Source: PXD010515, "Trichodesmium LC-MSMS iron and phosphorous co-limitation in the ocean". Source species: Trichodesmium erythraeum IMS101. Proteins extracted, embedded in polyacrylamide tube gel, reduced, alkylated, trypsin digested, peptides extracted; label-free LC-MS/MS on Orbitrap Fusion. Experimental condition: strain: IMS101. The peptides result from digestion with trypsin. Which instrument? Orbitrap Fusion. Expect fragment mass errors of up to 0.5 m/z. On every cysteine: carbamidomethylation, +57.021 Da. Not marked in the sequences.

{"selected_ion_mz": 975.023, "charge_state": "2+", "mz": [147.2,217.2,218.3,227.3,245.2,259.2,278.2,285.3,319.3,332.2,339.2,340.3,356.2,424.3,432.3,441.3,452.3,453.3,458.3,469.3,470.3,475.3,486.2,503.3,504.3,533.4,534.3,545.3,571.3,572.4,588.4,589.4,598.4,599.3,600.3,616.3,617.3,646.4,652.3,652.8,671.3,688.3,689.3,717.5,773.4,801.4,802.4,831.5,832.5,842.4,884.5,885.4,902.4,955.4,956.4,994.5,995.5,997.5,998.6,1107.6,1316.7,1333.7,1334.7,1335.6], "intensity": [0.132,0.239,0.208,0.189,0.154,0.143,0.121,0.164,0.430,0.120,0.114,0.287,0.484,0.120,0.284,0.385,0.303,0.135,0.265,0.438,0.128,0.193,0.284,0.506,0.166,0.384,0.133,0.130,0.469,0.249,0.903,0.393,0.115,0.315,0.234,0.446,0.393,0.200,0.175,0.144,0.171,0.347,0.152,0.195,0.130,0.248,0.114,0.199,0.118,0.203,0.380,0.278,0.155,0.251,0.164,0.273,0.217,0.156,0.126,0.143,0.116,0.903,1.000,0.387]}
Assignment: FPSGNLPEIYNALTITAK
Estimated confidence: 99%
Chemical formula: C90H141N21O27 | Calculated mass: 1948.0306 Da | Share of listed intensity explained: 45% | Bond coverage: 13 of 17 | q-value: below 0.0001 | Protein: ATP synthase subunit beta (atpD, Q10Z38) | Protein's organism: Trichodesmium erythraeum | Stretches of unproven order: F1-P2, G4-N5, P7-E8, T16-A17
Fragment matches:
- a6, 588.4
- y12, 1333.7
- b5, 503.3
- b6, 616.3
- y3, 319.3
- y5, 533.4
- b6-NH3, 599.3
- y4, 432.3
- b5-NH3, 486.2
- y9, 994.5
- b9, 955.4
- a2, 217.2
- y9 13C, 995.5
- b8, 842.4
- y6, 646.4
- y8, 831.5
- y7, 717.5
- a5, 475.3
- b5 13C, 504.3
- b9 13C, 956.4
- b2, 245.2
- y10, 1107.6
- y5 13C, 534.3
- y1, 147.2
- b3, 332.2
- y8 13C, 832.5
- b6-H2O, 598.4